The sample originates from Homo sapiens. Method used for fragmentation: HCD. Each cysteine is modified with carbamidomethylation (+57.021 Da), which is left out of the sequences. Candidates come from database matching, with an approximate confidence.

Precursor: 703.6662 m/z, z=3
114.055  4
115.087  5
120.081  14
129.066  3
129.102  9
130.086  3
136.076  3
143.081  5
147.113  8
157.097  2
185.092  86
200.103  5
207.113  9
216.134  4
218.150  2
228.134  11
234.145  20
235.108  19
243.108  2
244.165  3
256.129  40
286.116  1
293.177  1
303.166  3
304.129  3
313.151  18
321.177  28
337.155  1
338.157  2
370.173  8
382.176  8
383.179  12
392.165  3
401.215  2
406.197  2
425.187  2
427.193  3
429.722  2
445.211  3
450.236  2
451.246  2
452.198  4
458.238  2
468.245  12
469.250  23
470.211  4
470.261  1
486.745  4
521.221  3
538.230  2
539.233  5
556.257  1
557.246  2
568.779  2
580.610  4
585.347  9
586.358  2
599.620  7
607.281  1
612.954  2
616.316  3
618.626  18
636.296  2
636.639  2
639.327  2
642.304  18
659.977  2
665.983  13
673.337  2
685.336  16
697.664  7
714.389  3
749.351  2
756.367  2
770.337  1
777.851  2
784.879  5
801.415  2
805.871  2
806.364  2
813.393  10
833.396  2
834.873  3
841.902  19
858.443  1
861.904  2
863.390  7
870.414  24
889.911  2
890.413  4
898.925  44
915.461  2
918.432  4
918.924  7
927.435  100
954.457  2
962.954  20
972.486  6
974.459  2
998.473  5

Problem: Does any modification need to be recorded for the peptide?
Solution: Yes, this peptide has acetylation on the N-terminus.

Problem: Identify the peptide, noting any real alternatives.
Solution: [Acetyl]-AAAGGGGGGGRYYGGGSEGGRAPK, probability 99%

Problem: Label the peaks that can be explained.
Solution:
- 114.055: b1
- 115.087: internal AA-CO
- 129.066: internal AG
- 129.102: y1-H2O
- 130.086: y1-NH3
- 136.076: immonium Y
- 143.081: internal AA
- 147.113: y1
- 157.097: a2
- 185.092: b2
- 200.103: internal AAG
- 228.134: a3
- 243.108: internal AGGG
- 244.165: y2
- 256.129: b3
- 293.177: y6^2
- 313.151: b4
- 370.173: b5
- 401.215: y8^2
- 406.197: b11^2
- 427.193: b6
- 429.722: y9^2
- 458.238: y10^2
- 486.745: y11^2
- 585.347: y6
- 618.626: y21^3
- 642.304: y22^3
- 665.983: y23^3
- 697.664: precursor-H2O^3
- 714.389: y7
- 756.367: y15^2
- 784.879: y16^2
- 801.415: y8
- 813.393: y17^2
- 833.396: y18-NH3^2
- 841.902: y18^2
- 858.443: y9
- 861.904: y19-NH3^2
- 870.414: y19^2
- 889.911: y20-H2O^2
- 890.413: y20-NH3^2
- 898.925: y20^2
- 915.461: y10
- 918.432: y21-H2O^2
- 918.924: y21-NH3^2
- 927.435: y21^2
- 962.954: y22^2
- 972.486: y11
- 998.473: y23^2